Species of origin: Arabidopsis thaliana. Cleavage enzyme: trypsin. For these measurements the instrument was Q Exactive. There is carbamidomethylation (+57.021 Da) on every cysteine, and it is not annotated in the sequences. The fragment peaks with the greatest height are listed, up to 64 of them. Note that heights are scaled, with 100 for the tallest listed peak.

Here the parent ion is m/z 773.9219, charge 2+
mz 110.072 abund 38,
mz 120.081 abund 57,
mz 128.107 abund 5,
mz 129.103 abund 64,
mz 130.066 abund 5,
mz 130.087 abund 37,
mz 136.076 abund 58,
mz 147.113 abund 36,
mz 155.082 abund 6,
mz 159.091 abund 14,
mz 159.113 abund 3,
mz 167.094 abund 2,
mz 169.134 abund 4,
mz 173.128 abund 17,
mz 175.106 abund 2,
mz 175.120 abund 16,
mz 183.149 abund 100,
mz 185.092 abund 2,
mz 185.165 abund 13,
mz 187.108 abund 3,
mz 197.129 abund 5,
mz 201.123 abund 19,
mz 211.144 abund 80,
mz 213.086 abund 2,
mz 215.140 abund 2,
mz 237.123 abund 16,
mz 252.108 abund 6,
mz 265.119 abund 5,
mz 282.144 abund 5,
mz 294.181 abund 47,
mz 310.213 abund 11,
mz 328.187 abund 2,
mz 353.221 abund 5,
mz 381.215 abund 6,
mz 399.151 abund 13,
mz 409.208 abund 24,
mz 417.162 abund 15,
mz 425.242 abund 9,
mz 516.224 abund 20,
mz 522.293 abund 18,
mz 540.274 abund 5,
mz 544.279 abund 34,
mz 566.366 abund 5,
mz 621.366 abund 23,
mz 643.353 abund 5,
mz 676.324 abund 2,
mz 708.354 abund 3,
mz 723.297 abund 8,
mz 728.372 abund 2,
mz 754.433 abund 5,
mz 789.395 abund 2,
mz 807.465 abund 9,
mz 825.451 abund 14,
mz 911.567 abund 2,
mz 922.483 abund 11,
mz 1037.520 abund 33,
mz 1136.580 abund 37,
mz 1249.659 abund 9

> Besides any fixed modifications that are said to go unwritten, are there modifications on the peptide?
No.

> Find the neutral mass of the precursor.
That works out to 1545.829 Da: (m/z − 1.00728) × 2.

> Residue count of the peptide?
Length: 14 residues.

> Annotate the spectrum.
y1 +K = 147.113, y2 +F = 294.181, y3 +D = 409.208, y4 +I = 522.293, y5 +V = 621.366, y7 +SV = 807.465, y8 +D = 922.483, y9 +D = 1037.520, y10 +V = 1136.580, y11 +L = 1249.659, b2 +VT = 201.123, y1-H2O = 129.103, y1-NH3 = 130.087, a2 = 173.128, internal PLV = 310.213, internal LVD = 328.187, internal VDDS = 417.162, internal PLVD = 425.242, imm. F = 120.081

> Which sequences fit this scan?
VTPLVDDSVVIDFK
Assignment confidence: 99%

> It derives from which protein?
Uncharacterized membrane protein At1g16860 (At1g16860, Q9FZ45), residues 367 to 380; it is shared, with other genes numbering 2.

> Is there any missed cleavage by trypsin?
There are none.